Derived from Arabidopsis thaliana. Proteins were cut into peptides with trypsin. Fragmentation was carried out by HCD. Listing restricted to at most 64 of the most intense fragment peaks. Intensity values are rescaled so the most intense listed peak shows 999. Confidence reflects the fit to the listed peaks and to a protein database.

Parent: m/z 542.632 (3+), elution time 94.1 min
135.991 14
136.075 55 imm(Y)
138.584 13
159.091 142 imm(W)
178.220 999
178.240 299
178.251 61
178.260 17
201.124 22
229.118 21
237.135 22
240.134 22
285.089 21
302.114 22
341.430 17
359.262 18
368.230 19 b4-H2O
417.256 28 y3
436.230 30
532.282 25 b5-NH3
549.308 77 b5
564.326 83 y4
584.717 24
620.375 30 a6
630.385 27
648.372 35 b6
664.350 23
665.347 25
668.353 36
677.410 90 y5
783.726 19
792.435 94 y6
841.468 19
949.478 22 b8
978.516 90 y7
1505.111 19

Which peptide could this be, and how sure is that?
KGSLYVWDLFNRK [0.99]

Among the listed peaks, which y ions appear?
y3, y4, y5, y6 and y7.